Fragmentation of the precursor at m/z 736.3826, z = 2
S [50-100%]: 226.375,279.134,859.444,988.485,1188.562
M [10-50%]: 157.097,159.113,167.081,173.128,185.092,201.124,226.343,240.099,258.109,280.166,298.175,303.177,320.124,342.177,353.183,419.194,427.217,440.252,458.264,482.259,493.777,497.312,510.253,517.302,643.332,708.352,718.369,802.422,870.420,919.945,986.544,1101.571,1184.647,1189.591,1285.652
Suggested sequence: SVPSLEGPTGFQPR, 90%
Mods: none; Molecular formula: C65H102N18O21; Monoisotopic mass: 1470.7467 Da; Error: +2.7 ppm; Protein: Transcription factor HIVEP3 (HIVEP3, Q5T1R4); Position in protein: 763-776; Species: Homo sapiens; Stretches of unproven order: S1-V2, P3-S4, P8-R14
Matched peaks: 859.44 y(8), 988.49 y(9), 643.33 y(12)^2, 802.42 y(7), 159.11 a(2), 1285.65 y(12), 1101.57 y(10), 427.22 int PSLE, 280.17 int PSL-18, 298.18 int PSL, 353.18 b(4)-18

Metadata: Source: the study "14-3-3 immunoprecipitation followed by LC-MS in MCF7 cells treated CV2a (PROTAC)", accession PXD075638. The sample was obtained from Homo sapiens. Conditions of this sample: strain: MCF7; material: cells; extract: pan-14-3-3 immunoprecipitation. Cleaved with trypsin. How were the spectra acquired? On Orbitrap Exploris 480, using HCD.